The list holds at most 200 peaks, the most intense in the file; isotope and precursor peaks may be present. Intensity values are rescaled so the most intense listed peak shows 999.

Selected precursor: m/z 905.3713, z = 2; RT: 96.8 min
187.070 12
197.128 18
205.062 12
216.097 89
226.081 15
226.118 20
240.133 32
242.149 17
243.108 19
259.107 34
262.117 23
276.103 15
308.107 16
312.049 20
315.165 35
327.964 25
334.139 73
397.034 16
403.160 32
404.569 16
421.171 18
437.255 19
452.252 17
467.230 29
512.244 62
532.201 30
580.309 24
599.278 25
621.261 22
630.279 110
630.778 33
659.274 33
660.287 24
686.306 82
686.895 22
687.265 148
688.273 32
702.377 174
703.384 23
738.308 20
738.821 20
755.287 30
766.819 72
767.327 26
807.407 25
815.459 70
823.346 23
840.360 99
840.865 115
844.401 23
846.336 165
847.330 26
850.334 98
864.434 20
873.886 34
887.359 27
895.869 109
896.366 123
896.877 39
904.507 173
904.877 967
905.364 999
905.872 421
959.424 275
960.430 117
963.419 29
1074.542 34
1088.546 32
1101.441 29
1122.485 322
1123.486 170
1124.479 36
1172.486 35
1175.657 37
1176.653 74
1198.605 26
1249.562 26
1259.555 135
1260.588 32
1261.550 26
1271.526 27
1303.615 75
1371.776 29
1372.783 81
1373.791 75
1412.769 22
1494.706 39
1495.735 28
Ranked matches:
1) [+43.0058]-SFGSEHYLC[+57.0215]SSSSYR (confidence 0.90)
Chemical formula: C76H108N22O28S
Mass error: -7.9 ppm
Share of listed intensity explained: 27%
Species: Homo sapiens
Order taken from the database: S4-E5, S12-R15
Fragment annotation: 421.171 [internal-FGSE] | 512.244 [y4] | 599.278 [y5] | 621.261 [y10-H2O++] | 630.279 [y10++] | 630.778 [y10++ iso1] | 686.306 [y6] | 738.308 [y12++] | 766.819 [y13++] | 767.327 [y13++ iso1] | 840.360 [y14++] | 840.865 [y14++ iso1] | 846.336 [y7] | 959.424 [y8] | 960.430 [y8 iso1] | 1122.485 [y9] | 1123.486 [y9 iso1] | 1124.479 [y9 iso2] | 1259.555 [y10]

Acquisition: The sample under study is from Homo sapiens. Conditions of this sample: material: cell lysate tryptic digest; method: 1D RP UHPLC-MS/MS, 240 min gradient. The sample was digested using trypsin. Precursors were fragmented using HCD.